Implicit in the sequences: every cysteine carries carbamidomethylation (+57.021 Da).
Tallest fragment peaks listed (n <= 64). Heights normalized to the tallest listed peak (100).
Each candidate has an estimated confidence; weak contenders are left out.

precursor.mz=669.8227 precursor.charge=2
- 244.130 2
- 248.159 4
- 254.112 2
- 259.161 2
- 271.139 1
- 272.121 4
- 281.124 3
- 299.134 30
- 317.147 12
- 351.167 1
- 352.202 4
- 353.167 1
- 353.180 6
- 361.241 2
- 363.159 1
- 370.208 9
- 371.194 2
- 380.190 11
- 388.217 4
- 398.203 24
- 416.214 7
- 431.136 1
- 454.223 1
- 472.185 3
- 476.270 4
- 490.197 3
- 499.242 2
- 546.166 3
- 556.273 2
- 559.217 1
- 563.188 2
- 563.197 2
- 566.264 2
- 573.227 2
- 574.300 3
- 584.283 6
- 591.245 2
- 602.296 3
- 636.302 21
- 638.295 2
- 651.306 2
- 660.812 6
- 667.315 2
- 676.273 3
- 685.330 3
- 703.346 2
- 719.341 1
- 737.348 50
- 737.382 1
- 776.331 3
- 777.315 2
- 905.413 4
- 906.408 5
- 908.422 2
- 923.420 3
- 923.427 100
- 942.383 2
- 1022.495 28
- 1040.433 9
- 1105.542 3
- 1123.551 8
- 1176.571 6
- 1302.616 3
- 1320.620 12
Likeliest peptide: GSATVWTCDLTK (0.99)
Elemental formula: C57H91N15O20S; Calculated mass: 1337.6286 Da; Error: +1.7 ppm; Explained intensity: 74%; Protein match: Arginine biosynthesis bifunctional protein ArgJ (argJ, Q9A3Y4); Protein's organism: Caulobacter vibrioides; Neutral mass: 1337.631 Da; Residues the ladder does not order: G1-A3, T11-K12
Annotation:
- 248.159: y2
- 299.134: b4-H2O
- 317.147: b4
- 361.241: y3
- 388.217: a5
- 398.203: b5-H2O
- 416.214: b5
- 476.270: y4
- 490.197: internal-TCDL
- 563.188: internal-WTCD
- 574.300: a6
- 584.283: b6-H2O
- 602.296: b6
- 636.302: y5
- 660.812: parent-H2O(2+)
- 685.330: b7-H2O
- 703.346: b7
- 719.341: y6-H2O
- 737.348: y6
- 905.413: y7-H2O
- 906.408: y7-NH3
- 923.427: y7
- 1022.495: y8
- 1105.542: y9-H2O
- 1123.551: y9
- 1176.571: y10-H2O

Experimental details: This sample is of Caulobacter vibrioides NA1000 origin. Experimental condition: strain: NA1000; material: whole cells. enzyme=trypsin. The instrument in this experiment was timsTOF Pro.